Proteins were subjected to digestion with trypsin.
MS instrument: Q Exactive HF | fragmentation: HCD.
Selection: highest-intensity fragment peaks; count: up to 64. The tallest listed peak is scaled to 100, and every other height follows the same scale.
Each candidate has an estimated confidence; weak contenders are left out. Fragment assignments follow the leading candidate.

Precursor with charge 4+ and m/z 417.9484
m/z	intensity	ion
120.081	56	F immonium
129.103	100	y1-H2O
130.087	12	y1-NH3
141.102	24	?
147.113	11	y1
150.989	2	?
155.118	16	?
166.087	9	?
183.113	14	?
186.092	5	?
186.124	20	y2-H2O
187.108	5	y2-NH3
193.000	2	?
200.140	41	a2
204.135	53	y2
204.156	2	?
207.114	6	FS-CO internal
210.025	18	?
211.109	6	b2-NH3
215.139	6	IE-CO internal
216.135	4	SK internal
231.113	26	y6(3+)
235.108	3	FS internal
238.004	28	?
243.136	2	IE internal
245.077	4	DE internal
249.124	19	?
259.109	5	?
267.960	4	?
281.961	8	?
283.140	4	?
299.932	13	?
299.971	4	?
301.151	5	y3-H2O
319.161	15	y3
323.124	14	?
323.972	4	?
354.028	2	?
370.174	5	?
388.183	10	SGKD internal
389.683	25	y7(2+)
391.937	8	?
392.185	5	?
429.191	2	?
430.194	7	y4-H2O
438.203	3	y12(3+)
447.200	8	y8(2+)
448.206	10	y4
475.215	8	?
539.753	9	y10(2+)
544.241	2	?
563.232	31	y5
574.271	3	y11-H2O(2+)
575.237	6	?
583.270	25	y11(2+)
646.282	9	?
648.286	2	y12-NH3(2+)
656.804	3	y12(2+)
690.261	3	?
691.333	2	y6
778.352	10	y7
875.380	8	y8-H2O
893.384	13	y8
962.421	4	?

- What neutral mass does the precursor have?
  1667.764 Da, calculated as (m/z − 1.00728) × 4.

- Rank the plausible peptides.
  NIEFSGKDSKDEDGK
Estimated confidence: near certain, 99%

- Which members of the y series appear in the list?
  y1, y2, y3, y4, y5, y6, y7, y8, y10, y11 and y12.

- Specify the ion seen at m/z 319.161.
  Assignment for m/z 319.161: y3, i.e. the last 3 residues (DGK), charge 1+.